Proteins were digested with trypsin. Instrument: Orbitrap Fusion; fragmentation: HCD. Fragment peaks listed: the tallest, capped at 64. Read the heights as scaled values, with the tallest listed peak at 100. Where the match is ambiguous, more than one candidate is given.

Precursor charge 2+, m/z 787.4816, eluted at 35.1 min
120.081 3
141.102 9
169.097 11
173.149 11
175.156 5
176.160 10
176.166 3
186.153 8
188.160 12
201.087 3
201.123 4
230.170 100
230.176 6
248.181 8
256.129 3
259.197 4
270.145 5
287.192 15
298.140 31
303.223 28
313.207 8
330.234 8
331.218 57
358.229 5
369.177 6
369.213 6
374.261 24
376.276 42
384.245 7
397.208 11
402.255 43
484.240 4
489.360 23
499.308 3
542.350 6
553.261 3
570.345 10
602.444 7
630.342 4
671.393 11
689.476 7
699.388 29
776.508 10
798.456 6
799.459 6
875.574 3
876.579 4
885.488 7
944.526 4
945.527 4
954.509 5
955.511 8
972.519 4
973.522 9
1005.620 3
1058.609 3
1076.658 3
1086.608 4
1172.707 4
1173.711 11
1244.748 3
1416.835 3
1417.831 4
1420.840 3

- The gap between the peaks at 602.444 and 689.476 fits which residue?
  Gap: 87.032 | Match: serine (S) | Residue mass: 87.032

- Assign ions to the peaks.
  [(376.276, "y1+"), (489.360, "y2+"), (602.444, "y3+"), (689.476, "y4+"), (776.508, "y5+"), (875.574, "y6+"), (1172.707, "y9+"), (331.218, "b1+"), (402.255, "b2+"), (499.308, "b3+"), (570.345, "b4+"), (699.388, "b5+"), (798.456, "b6+"), (885.488, "b7+"), (972.519, "b8+"), (384.245, "b2-H2O+"), (954.509, "b8-H2O+"), (303.223, "a1+"), (374.261, "a2+"), (542.350, "a4+"), (671.393, "a5+"), (944.526, "a8+"), (141.102, "internal AP-CO"), (169.097, "internal AP"), (201.087, "internal AE"), (201.123, "internal SI"), (298.140, "internal PAE"), (369.177, "internal APAE"), (397.208, "internal PAEV"), (484.240, "internal PAEVS"), (230.170, "tag ion"), (945.527, "a8+ iso1")]

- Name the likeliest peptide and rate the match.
  [TMT6plex]-TAPAEVSSIIK[TMT6plex]
Probability correct: 99%

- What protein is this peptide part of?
  ADP-ribosylation factor GTPase-activating protein 3 (Arfgap3, Q4KLN7), residues 206 to 216 (other genes whose proteins hold it: 1).

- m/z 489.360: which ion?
  The peak at m/z 489.360 comes from y2+, that is, the last 2 residues (IK), charge 1+.

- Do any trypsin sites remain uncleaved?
  None present.